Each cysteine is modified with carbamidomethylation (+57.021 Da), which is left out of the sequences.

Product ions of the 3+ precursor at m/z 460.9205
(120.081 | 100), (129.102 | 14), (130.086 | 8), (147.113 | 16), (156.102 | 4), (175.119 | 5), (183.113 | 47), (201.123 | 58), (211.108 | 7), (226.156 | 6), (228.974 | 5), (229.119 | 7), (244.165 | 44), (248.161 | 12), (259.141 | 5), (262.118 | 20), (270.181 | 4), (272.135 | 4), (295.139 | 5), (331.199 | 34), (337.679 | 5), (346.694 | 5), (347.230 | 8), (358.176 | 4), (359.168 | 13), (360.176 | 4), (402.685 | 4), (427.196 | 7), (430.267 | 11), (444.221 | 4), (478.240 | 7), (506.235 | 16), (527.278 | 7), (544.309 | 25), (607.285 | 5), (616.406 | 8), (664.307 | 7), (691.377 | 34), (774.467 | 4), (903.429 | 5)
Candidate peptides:
1. RDSFTGTGVIVTK (high)
Mods: none | Calculated monoisotopic mass: 1379.7409 Da | Intensity explained: 41% | Measured neutral mass: 1379.740 Da | Order not shown by the fragments: R1-D2, G8-I10
Interpreted peaks:
120.081  F immonium
147.113  y1
506.235  b4
129.102  y1-H2O
359.168  b3
248.161  y2
616.406  y6
130.086  y1-NH3
347.230  y3
664.307  b6
478.240  a4
903.429  b9-H2O
295.139  b5-H2O²⁺
607.285  b5
402.685  b8-H2O²⁺
774.467  y8
270.181  int(GVI)
272.135  b2
Further peaks fit a co-eluting peptide: EVFNVSPK [z=2] - b2 229.119, y2 244.165, y3 331.199, y4 430.267, y5 544.309, y6 691.377

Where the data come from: Sample details: organism: Metallosphaera javensis; material: whole cells; treatment: none (host monoculture). The digesting enzyme was trypsin. Run on Orbitrap Exploris 480, fragmented with HCD.